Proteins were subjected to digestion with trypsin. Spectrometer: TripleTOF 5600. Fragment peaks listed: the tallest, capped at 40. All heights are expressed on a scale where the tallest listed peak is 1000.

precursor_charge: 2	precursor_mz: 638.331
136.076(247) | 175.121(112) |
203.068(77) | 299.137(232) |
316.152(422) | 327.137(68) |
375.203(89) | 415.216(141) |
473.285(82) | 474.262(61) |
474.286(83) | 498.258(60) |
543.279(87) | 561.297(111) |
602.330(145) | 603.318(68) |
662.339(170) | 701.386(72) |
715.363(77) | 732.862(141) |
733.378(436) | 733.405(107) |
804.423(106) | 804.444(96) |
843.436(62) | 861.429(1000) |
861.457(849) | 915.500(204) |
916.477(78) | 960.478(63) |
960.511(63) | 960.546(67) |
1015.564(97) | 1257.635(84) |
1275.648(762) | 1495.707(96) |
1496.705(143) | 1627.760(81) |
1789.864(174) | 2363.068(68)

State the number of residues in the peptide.
A total of 13 residues.

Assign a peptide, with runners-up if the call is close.
SDLVGAATSVAER [0.99]

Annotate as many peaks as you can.
861.429 [y9] | 1275.648 [parent] | 733.378 [y7] | 316.152 [b3] | 662.339 [y6] | 415.216 [b4] | 175.121 [y1] | 561.297 [y5] | 804.423 [y8] | 375.203 [y3] | 543.279 [b6] | 203.068 [b2] | 715.363 [b8] | 960.511 [y10] | 843.436 [y9-H2O] | 474.262 [y4]

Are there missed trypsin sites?
No missed sites.